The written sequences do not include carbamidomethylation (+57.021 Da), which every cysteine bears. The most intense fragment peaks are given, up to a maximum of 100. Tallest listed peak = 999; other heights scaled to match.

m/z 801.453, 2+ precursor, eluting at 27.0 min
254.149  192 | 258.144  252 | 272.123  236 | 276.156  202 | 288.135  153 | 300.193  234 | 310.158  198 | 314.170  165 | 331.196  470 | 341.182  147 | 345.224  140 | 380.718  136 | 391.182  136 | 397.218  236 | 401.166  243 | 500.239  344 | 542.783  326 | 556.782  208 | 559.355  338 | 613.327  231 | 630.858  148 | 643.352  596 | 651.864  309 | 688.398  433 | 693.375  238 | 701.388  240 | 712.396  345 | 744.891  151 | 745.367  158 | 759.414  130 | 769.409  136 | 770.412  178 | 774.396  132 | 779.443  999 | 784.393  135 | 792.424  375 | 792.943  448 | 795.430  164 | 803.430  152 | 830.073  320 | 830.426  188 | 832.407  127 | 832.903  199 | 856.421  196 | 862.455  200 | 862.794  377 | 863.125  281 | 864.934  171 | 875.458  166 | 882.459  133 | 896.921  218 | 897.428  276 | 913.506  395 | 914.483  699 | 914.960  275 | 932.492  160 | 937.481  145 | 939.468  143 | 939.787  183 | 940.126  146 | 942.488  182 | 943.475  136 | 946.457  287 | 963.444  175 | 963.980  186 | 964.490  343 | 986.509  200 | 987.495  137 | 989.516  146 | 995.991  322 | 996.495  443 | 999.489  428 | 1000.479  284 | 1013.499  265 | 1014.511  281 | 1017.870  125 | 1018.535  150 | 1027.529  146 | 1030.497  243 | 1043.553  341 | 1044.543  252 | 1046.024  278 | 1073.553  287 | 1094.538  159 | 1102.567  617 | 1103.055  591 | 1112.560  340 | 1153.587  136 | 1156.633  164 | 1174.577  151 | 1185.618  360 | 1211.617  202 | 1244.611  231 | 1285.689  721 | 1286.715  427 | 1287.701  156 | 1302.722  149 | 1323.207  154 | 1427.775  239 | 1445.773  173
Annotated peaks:
* 345.224 = y3 +IGR
* 559.355 = y5 +IT
* 688.398 = y6 +E
* 803.430 = y7 +D
* 1302.722 = y11
* 651.864 = y11²⁺
* 701.388 = y12²⁺ +V
* 300.193 = b3 +TVV
* 1043.553 = b9
* 1156.633 = b10 +I
* 1427.775 = b13 +TIG
* 942.488 = y8-NH3
* 1285.689 = y11-NH3
* 643.352 = y11-NH3²⁺
* 792.943 = precursor-NH3²⁺
Top candidate: TVVPFVRDEITIGR - 99%
Mods: none
Monoisotopic mass: 1600.8937 Da
Bonds covered: 8 of 13
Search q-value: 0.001
Precursor neutral mass: 1600.891 Da
Stretches of unproven order: T1-V2, P4-R7, I12-G13

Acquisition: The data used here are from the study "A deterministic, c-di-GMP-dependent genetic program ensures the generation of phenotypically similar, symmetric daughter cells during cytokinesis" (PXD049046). organism=Myxococcus xanthus. The sample: material: cells; treatment: biotin 100 µM and cephalexin 35 µg/ml; time: 4 h; medium: 1% CTT liquid medium; extract: streptavidin enrichment of biotinylated proteins, on-bead tryptic digest. Proteolysis was carried out with trypsin. Which instrument and fragmentation? Orbitrap Exploris 480 and HCD.